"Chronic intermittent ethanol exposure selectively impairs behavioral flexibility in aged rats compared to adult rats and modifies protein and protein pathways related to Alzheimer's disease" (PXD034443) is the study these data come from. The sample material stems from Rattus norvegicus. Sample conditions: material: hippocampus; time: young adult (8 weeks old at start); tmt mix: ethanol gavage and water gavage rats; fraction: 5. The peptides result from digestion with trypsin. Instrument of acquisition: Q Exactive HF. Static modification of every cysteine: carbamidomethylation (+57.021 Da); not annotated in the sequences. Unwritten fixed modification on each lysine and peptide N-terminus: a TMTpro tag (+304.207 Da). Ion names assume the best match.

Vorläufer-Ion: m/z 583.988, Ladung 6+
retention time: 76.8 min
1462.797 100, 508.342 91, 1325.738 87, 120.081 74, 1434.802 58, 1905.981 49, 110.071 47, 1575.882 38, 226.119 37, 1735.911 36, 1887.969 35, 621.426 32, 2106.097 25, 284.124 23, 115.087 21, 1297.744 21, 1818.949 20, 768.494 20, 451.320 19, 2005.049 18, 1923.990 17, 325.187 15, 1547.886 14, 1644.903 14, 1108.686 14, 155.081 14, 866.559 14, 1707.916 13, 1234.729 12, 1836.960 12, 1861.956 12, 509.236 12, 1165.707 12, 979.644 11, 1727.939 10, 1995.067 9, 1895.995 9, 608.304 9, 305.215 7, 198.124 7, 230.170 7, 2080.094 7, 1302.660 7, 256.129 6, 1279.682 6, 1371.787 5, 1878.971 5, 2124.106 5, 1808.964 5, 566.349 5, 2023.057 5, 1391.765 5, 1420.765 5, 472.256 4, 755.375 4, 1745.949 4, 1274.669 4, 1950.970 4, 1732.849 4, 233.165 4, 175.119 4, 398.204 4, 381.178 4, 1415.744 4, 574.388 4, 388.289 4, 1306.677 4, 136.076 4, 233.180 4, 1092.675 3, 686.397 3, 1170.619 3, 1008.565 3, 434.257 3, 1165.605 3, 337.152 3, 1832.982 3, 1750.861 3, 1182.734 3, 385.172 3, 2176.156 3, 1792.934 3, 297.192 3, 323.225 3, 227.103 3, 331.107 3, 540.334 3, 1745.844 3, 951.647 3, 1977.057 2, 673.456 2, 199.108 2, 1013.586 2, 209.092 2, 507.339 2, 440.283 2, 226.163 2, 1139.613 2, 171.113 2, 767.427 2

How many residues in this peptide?
23 residues long.

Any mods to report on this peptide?
No, nothing to report.

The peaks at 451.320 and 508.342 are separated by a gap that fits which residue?
Gap of 57.022 observed, consistent with residue mass 57.021 for glycine (G).

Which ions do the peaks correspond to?
110.071: immonium H | 120.081: immonium F | 155.081: internal PG | 171.113: internal LG | 198.124: internal PQ-CO | 199.108: internal TP | 209.092: internal EP-H2O | 226.119: internal PQ | 226.163: y1++ | 227.103: internal EP | 256.129: internal TPG | 284.124: internal PGE | 305.215: intact tag | 325.187: internal PQV | 381.178: internal PGEP | 385.172: internal TPGE | 434.257: b1 | 451.320: y1 | 472.256: internal PQVF | 508.342: y2 | 509.236: internal PGEPQ | 608.304: internal PGEPQV | 621.426: y3 | 768.494: y4 | 866.559: b2 | 951.647: a3 | 979.644: b3 | 1092.675: y7 | 1108.686: b4 | 1165.707: b5 | 1297.744: a6 | 1325.738: b6 | 1434.802: a7 | 1462.797: b7 | 1547.886: a8 | 1575.882: b8 | 1707.916: a9 | 1735.911: b9 | 1808.964: a10 | 1818.949: b10-H2O | 1836.960: b10 | 1895.995: a11 | 1905.981: b11-H2O | 1923.990: b11 | 1995.067: a12 | 2005.049: b12-H2O | 2023.057: b12 | 2106.097: b13-H2O | 2124.106: b13

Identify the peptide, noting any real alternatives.
EKIEGCHICTSVTPGEPQVFLGK
Reliability: high, 99%

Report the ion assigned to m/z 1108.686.
The signal at m/z 1108.686 is annotated b4: the first 4 residues (EKIE), charge 1+.

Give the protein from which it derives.
Kinesin-like protein KIF21A (Kif21a, D3ZCG2), residues 23 to 45; it is shared, with other genes numbering 1.

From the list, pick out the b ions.
b1, b2, b3, b4, b5, b6, b7, b8, b9, b10, b11, b12 and b13.